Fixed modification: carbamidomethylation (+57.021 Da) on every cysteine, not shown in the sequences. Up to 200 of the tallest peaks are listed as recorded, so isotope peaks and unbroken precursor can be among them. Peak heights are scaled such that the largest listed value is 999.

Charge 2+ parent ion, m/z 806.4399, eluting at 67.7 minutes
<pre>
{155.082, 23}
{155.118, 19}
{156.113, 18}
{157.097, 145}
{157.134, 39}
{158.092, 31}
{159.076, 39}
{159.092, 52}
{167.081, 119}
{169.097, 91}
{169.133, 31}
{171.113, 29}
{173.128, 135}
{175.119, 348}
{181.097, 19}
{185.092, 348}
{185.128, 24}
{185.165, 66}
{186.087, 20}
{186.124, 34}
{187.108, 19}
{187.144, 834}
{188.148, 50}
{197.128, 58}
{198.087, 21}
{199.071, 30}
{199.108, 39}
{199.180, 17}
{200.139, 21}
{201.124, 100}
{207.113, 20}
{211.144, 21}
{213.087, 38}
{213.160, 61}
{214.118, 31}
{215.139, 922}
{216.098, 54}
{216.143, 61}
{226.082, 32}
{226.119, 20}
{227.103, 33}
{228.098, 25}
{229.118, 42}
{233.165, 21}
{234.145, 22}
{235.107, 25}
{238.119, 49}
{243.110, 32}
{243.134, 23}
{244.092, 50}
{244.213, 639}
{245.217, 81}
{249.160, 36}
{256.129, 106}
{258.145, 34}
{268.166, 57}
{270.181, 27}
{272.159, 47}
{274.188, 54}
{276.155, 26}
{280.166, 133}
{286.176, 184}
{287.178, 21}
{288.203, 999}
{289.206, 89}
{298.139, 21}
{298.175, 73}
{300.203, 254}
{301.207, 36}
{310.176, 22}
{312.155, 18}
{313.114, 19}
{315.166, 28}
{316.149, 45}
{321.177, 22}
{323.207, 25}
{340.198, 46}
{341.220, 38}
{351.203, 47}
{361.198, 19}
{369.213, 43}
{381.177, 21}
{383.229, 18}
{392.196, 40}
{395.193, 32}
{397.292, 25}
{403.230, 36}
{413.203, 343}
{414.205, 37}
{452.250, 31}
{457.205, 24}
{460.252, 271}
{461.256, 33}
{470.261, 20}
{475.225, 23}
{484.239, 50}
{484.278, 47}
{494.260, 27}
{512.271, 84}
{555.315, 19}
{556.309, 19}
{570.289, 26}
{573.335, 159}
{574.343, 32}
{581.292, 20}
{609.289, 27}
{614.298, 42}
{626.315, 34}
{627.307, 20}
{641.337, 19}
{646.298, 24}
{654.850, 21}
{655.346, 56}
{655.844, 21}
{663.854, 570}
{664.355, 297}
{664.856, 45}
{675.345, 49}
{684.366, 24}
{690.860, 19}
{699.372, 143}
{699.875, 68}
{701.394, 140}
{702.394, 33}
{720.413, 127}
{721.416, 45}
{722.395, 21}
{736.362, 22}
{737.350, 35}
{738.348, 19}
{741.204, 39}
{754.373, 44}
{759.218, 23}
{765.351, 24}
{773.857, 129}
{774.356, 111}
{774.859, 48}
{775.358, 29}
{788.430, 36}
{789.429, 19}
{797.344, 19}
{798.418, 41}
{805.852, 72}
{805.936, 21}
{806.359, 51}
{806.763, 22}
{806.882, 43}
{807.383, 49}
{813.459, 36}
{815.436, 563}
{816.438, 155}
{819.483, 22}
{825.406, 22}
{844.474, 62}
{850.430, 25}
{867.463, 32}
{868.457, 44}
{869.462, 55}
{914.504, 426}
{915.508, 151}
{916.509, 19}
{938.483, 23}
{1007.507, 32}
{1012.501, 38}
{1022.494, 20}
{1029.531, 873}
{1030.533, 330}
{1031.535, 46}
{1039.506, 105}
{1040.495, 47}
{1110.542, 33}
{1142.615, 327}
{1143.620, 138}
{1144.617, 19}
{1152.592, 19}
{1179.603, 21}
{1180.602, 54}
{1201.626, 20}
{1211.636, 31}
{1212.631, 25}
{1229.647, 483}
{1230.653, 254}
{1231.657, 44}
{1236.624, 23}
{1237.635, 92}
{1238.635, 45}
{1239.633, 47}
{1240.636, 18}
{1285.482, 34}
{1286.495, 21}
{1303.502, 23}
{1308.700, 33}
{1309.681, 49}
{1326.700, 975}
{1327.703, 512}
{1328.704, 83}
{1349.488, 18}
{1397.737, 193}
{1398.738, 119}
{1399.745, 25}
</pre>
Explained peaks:
157.10	int(PS-CO)
157.13	int(LA-CO)
158.09	y1-NH3
167.08	int(PS-H2O)
169.10	int(AP)
171.11	int(IG)
173.13	int(SI-CO)
175.12	y1
185.09	int(PS)
185.13	int(LA)
186.12	int(VN-CO)
187.14	a2
188.15	a2 iso1
197.13	b2-H2O
201.12	int(SI)
214.12	int(VN)
215.14	b2
216.14	b2 iso1
229.12	int(ID)
238.12	int(APS-H2O)
243.11	int(NQ)
256.13	int(APS)
268.17	b3-H2O
280.17	int(PSI-H2O)
286.18	b3
287.18	b3 iso1
288.20	y2
289.21	y2 iso1
298.14	int(SID-H2O)
298.18	int(PSI)
316.15	int(SID)
369.21	int(LAPS)
383.23	b4
403.23	y3
413.20	int(PSID)
414.21	int(PSID) iso1
452.25	b5-H2O
457.21	int(DVNQ)
460.25	y4
461.26	y4 iso1
470.26	b5
512.27	int(PSIDV)
556.31	y5-NH3
573.34	y5
574.34	y5 iso1
626.32	int(PSIDVN)
654.85	y12-H2O++
655.35	y12-NH3++
655.84	y12-NH3++ iso1
663.85	y12++
664.36	y12++ iso1
664.86	y12++ iso2
684.37	y6-NH3
690.86	y13-NH3++
699.37	y13++
699.88	y13++ iso1
701.39	y6
702.39	y6 iso1
815.44	y7
816.44	y7 iso1
914.50	y8
915.51	y8 iso1
916.51	y8 iso2
1012.50	y9-NH3
1029.53	y9
1030.53	y9 iso1
1031.54	y9 iso2
1142.62	y10
1143.62	y10 iso1
1144.62	y10 iso2
1211.64	y11-H2O
1212.63	y11-H2O iso1
1229.65	y11
1230.65	y11 iso1
1231.66	y11 iso2
1308.70	y12-H2O
1309.68	y12-NH3
1326.70	y12
1327.70	y12 iso1
1328.70	y12 iso2
1397.74	y13
1398.74	y13 iso1
1399.75	y13 iso2
Candidate: TLAPSIDVNQIGDIR
Est. probability: 0.99
Not ruled out: none found
Mods: none
Monoisotopic mass: 1610.8628 Da
Backbone bonds with an ion: 13 of 14
Source protein: Uncharacterized protein (EHI_118070, C4LYZ1)
Residues: 375-389
Organism: Entamoeba histolytica
Observed mass: 1610.865 Da
Order taken from the database: T1-L2

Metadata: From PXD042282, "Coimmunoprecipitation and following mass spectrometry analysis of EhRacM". The analysed material came from Entamoeba histolytica HM-1:IMSS. The sample: strain: HM-1:IMSS; material: trophozoites; genotype: empty vector (pEhEx-HA mock); treatment: DSP crosslinking; medium: BIS medium; extract: anti-HA co-immunoprecipitation eluate. Peptides were generated by digestion with trypsin. Data were collected on Orbitrap Fusion Lumos.